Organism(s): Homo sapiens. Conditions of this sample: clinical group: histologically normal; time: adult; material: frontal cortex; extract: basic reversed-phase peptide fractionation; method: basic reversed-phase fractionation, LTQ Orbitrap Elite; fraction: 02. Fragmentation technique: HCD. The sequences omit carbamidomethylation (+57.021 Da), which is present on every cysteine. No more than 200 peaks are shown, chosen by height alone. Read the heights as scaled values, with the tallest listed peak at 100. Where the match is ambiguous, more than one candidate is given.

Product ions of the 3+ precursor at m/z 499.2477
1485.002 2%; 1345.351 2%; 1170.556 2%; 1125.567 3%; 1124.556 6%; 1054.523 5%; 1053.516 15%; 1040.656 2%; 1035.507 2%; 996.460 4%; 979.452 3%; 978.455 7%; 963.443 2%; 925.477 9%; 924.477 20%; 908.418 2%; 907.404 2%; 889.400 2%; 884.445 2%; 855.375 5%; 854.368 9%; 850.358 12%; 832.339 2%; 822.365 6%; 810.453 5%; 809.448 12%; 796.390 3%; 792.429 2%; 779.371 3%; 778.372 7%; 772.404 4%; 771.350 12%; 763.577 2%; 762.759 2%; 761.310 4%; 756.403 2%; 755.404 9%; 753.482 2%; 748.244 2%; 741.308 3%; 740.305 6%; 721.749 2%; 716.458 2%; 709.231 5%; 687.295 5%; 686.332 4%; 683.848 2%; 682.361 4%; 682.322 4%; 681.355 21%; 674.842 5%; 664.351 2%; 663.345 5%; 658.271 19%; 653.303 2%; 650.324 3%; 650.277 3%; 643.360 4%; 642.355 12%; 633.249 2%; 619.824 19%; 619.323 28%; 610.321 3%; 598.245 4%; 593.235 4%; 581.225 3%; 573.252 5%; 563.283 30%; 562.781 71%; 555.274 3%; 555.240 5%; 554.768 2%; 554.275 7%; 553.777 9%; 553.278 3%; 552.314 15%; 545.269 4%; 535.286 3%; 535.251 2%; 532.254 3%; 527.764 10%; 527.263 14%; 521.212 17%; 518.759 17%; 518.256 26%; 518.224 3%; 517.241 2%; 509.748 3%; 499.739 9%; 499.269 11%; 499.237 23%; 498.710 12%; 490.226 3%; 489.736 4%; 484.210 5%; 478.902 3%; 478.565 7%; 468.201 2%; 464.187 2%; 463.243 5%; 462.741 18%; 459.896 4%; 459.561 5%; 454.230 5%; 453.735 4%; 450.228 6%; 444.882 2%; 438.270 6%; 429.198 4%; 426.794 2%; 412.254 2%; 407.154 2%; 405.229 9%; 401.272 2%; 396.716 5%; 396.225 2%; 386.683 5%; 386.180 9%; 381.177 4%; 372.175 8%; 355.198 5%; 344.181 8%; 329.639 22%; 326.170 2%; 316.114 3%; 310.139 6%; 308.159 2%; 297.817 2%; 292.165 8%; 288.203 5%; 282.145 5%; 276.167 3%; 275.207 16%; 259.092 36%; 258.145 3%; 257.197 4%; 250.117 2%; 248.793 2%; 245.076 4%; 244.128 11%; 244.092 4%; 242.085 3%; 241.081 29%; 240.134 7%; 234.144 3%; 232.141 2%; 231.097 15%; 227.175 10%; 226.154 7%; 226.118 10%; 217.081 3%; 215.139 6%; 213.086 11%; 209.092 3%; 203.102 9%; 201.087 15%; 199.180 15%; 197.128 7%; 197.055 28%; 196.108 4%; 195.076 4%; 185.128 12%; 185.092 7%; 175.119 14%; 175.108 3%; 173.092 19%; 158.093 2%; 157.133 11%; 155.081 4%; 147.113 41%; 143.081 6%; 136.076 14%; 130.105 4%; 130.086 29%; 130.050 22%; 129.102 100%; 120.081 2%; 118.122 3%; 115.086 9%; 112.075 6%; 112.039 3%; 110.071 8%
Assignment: (ac)-SELAEDKENYKK
Reliability: 0.99
PTMs: acetylation on the N-terminus
Precursor error: +0.7 ppm
Explained intensity: 58%
Peak assignments: 147.113: y1, 275.207: y2, 438.270: y3, 552.314: y4, 681.355: y5, 809.448: y6, 405.229: y6++, 924.477: y7, 462.741: y7++, 1053.516: y8, 527.263: y8++, 1124.556: y9, 562.781: y9++, 619.323: y10++, 683.848: y11++, 130.050: b1, 259.092: b2, 372.175: b3, 129.102: y1-H2O, 130.086: y1-NH3, 257.197: y2-H2O, 535.286: y4-NH3, 663.345: y5-H2O, 792.429: y6-NH3, 396.225: y6-H2O++, 396.716: y6-NH3++, 453.735: y7-H2O++, 454.230: y7-NH3++, 1035.507: y8-H2O, 518.256: y8-H2O++, 553.777: y9-H2O++, 610.321: y10-H2O++, 674.842: y11-H2O++, 241.081: b2-H2O, 231.097: a2, 344.181: a3, 157.133: int LA-CO, 173.092: int AE-CO, 185.128: int LA, 201.087: int AE, 217.081: int ED-CO, 240.134: int KE-H2O, 244.092: int EN, 244.128: int DK, 245.076: int ED, 258.145: int KE, 292.165: int YK, 316.114: int AED, 407.154: int ENY, 429.198: int LAED, 535.251: int KENY, 136.076: immonium Y, 130.105: y1-H2O isotope, 242.085: b2-H2O isotope, 463.243: y7++ isotope, 518.759: y8-H2O++ isotope, 527.764: y8++ isotope, 554.275: y9-H2O++ isotope, 563.283: y9++ isotope, 619.824: y10++ isotope, 664.351: y5-H2O isotope, 682.361: y5 isotope, 810.453: y6 isotope, 925.477: y7 isotope, 1054.523: y8 isotope, 1125.567: y9 isotope